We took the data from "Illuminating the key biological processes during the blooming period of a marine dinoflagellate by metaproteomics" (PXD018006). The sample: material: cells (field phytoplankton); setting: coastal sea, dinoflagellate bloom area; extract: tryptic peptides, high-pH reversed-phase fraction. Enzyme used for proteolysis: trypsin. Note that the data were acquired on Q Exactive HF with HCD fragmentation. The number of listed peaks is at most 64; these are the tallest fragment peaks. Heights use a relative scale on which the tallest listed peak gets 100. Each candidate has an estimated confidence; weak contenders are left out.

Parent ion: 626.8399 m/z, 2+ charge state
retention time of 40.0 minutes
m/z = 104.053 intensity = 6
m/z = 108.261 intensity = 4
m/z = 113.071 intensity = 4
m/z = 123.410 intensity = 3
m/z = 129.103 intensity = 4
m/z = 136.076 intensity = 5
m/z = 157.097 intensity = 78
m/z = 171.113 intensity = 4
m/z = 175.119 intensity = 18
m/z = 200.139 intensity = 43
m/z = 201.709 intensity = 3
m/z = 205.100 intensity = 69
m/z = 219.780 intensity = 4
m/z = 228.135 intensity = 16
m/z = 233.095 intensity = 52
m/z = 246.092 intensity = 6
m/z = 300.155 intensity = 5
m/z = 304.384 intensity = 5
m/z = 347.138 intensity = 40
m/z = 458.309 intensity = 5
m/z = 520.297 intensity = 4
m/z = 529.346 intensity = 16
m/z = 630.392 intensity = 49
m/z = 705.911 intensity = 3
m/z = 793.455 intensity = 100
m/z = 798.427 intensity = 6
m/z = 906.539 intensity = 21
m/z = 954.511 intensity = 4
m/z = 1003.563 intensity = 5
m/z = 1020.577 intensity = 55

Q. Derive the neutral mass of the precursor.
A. Applying (m/z − 1.00728) × 2 yields 1251.665 Da.

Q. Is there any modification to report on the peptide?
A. No modification to report.

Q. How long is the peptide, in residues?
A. The peptide is 11 residues long.

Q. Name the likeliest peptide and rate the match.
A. TMNIYTAAVLR (confidence 0.99)

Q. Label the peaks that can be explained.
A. {"immonium M": 104.05, "immonium Y": 136.08, "int(AV)": 171.11, "y1": 175.12, "int(NI-CO)": 200.14, "a2": 205.10, "int(NI)": 228.14, "b2": 233.10, "int(MN)": 246.09, "b3": 347.14, "y4": 458.31, "y5": 529.35, "y6": 630.39, "y7": 793.46, "y8": 906.54, "y9-NH3": 1003.56, "y9": 1020.58}